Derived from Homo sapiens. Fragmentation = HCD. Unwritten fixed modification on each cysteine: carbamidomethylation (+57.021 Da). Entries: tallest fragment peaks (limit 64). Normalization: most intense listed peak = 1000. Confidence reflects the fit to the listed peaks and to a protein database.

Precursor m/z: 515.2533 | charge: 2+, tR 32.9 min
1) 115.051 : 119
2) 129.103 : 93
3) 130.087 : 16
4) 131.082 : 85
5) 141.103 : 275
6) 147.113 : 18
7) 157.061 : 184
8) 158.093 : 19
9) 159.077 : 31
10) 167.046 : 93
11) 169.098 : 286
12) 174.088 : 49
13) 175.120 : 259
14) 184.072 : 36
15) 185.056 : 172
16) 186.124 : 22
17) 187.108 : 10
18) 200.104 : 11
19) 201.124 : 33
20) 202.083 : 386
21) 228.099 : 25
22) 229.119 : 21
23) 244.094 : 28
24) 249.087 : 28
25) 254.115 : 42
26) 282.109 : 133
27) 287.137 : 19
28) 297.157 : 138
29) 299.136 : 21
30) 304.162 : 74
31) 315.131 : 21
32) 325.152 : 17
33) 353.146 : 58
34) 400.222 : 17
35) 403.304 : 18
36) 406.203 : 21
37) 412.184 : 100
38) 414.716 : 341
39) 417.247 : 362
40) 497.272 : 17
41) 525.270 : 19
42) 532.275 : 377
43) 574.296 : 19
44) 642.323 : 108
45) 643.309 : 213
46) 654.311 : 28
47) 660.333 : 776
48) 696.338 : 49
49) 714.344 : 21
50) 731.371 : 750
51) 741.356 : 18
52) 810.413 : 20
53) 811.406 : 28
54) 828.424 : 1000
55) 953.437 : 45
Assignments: 141.103 -> int. PA-CO, 158.093 -> y1-NH3, 169.098 -> int. PA, 174.088 -> a2, 175.120 -> y1, 184.072 -> b2-H2O, 185.056 -> b2-NH3, 200.104 -> int. AQ, 201.124 -> int. DL-CO, 202.083 -> b2, 229.119 -> int. DL, 244.094 -> int. QD, 282.109 -> b3-NH3, 287.137 -> y2-NH3, 297.157 -> int. PAQ, 299.136 -> b3, 304.162 -> y2, 315.131 -> int. AQD, 353.146 -> b4-NH3, 400.222 -> y3-NH3, 406.203 -> y7-NH3²⁺, 412.184 -> int. PAQD, 414.716 -> y7²⁺, 417.247 -> y3, 525.270 -> int. PAQDL, 532.275 -> y4, 642.323 -> y5-H2O, 643.309 -> y5-NH3, 654.311 -> int. PAQDLE, 660.333 -> y5, 714.344 -> y6-NH3, 731.371 -> y6, 810.413 -> y7-H2O, 828.424 -> y7
Candidate: SNPAQDLER
Confidence: secure
PTMs: none; Elemental formula: C41H68N14O17; Intensity explained: 86%; Backbone bonds with an ion: 7 of 8; Protein: Engulfment and cell motility protein 3 (ELMO3, Q96BJ8); Location: 352-360; Species: Homo sapiens; Residues the ladder does not order: S1-N2